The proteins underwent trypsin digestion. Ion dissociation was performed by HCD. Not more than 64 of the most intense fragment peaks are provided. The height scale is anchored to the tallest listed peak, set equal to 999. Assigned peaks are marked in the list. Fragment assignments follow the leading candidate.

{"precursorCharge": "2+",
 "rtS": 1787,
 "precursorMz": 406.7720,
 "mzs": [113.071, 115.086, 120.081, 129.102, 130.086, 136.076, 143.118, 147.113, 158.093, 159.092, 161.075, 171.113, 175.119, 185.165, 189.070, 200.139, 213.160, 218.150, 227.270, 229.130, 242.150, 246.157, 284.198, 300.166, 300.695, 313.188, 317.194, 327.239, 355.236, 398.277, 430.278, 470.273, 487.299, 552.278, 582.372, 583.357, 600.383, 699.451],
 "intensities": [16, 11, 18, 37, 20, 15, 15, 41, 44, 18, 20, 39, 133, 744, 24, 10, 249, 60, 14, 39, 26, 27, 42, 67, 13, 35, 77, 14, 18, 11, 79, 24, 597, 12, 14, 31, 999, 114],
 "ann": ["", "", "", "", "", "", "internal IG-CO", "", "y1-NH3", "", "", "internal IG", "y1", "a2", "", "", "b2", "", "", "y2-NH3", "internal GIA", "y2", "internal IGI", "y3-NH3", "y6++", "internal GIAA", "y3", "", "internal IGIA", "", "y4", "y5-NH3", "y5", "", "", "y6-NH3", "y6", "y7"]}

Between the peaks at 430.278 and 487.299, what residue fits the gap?
The distance between the peaks is 57.021, which fits the residue mass of glycine (G), 57.021.

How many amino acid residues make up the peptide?
8 amino acid residues.

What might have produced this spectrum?
LVIGIAAR
Probability correct: 99%

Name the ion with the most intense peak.
That peak, m/z 600.383, is y6: the last 6 residues (IGIAAR), charge 1+.